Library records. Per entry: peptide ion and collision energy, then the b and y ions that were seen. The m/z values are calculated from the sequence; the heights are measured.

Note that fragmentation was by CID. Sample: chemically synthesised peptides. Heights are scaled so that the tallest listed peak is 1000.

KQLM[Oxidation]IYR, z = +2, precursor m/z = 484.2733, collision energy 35
<peaks>
1) 175.119   91 y1
2) 257.161   51 b2
3) 259.144   5 b4²⁺
4) 299.655   10 y4²⁺
5) 338.182   115 y2
6) 356.197   8 y5²⁺
7) 370.245   42 b3
8) 397.217   7 b6²⁺
9) 420.226   68 y6²⁺
10) 451.266   146 y3
11) 517.280   15 b4
12) 598.302   154 y4
13) 630.364   45 b5
14) 711.386   677 y5
15) 793.428   75 b6
16) 839.444   1000 y6
</peaks>

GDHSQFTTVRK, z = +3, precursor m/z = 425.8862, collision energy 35
<peaks>
1) 147.113   35 y1
2) 152.111   1 y2²⁺
3) 155.561   7 b3²⁺
4) 173.056   37 b2
5) 199.077   6 b4²⁺
6) 201.645   14 y3²⁺
7) 252.169   113 y4²⁺
8) 263.106   11 b5²⁺
9) 303.214   252 y2
10) 310.115   94 b3
11) 336.640   62 b6²⁺
12) 376.227   157 y6²⁺
13) 387.164   84 b7²⁺
14) 397.147   61 b4
15) 402.282   433 y3
16) 440.256   18 y7²⁺
17) 483.772   509 y8²⁺
18) 487.222   10 b9²⁺
19) 503.330   1000 y4
20) 525.205   135 b5
21) 552.301   202 y9²⁺
22) 565.273   174 b10²⁺
23) 604.378   456 y5
24) 672.274   130 b6
25) 751.446   55 y6
26) 773.321   30 b7
27) 874.369   8 b8
28) 879.505   5 y7
29) 966.537   1 y8
30) 973.437   2 b9
</peaks>

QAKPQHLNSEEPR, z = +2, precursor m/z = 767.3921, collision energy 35
<peaks>
1) 272.172   286 y2
2) 328.198   32 b3
3) 401.214   78 y3
4) 502.767   15 b9²⁺
5) 553.309   16 b5
6) 555.270   11 y9²⁺
7) 567.289   29 b10²⁺
8) 617.289   117 y5
9) 667.844   906 y11²⁺
10) 680.336   58 b12²⁺
11) 690.368   135 b6
12) 703.363   85 y12²⁺
13) 731.332   331 y6
14) 803.452   45 b7
15) 844.416   79 y7
16) 917.495   33 b8
17) 981.475   57 y8
18) 1109.533   51 y9
19) 1133.570   23 b10
20) 1206.586   1000 y10
21) 1262.612   63 b11
22) 1334.681   12 y11
23) 1359.665   9 b12
</peaks>

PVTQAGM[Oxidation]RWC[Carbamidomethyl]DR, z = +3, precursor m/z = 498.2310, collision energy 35
<peaks>
1) 175.119   22 y1
2) 197.128   56 b2
3) 225.592   1 y3²⁺
4) 290.146   2 y2
5) 298.176   15 b3
6) 318.632   1 y4²⁺
7) 396.682   6 y5²⁺
8) 426.235   11 b4
9) 429.219   5 b8²⁺
10) 450.177   9 y3
11) 470.200   14 y6²⁺
12) 498.711   1 y7²⁺
13) 522.258   3 b9²⁺
14) 534.229   37 y8²⁺
15) 554.293   7 b6
16) 598.258   59 y9²⁺
17) 602.273   8 b10²⁺
18) 636.256   9 y4
19) 648.782   1000 y10²⁺
20) 659.787   45 b11²⁺
21) 698.316   167 y11²⁺
22) 701.329   1 b7
23) 792.357   2 y5
24) 857.430   1 b8
25) 1203.540   1 b10
</peaks>